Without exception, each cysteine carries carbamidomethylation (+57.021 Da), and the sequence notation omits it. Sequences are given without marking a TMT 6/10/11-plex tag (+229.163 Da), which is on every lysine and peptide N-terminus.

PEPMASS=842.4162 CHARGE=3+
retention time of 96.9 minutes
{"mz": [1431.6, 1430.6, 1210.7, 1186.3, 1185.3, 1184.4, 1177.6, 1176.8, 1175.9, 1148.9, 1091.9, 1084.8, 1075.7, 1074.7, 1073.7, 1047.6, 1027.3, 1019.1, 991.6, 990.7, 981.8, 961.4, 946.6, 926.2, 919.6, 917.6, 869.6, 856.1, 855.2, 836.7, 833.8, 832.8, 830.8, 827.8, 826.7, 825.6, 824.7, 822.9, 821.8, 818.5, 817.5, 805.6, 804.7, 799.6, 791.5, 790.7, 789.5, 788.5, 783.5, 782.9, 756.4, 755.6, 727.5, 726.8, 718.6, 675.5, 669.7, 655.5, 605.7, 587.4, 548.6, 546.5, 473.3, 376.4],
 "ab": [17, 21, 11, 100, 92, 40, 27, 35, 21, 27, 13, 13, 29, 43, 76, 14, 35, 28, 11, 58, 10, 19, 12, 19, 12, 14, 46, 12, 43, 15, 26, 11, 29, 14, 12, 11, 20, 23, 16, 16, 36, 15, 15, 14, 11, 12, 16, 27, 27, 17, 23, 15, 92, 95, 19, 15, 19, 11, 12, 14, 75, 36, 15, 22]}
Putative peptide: NENTEGSPQEDGVELEGLK plus a sodium ion in place of a proton (+21.982 Da), site not determined (90%)
Species: Homo sapiens
Peak identities: [(376.4, "y1"), (473.3, "b2"), (546.5, "y3"), (587.4, "b3"), (605.7, "y9++"), (675.5, "y4"), (726.8, "b11++"), (755.6, "b12++"), (782.9, "y12++"), (788.5, "y5"), (789.5, "y5 isotope"), (817.5, "b5"), (818.5, "b5 isotope"), (826.7, "y13++"), (836.7, "precursor-H2O+++"), (855.2, "y14++"), (869.6, "b14++"), (917.6, "y6"), (919.6, "y15++"), (926.2, "b15++"), (961.4, "b7"), (990.7, "b16++"), (1019.1, "b17++"), (1027.3, "y17++"), (1073.7, "y8"), (1074.7, "y8 isotope"), (1091.9, "y18++"), (1210.7, "y9")]

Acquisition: The material is from Homo sapiens. enzyme=trypsin. Acquisition details: instrument Orbitrap Fusion Lumos, fragmentation CID. Low-resolution MS/MS; allow 0.5 m/z on fragment masses.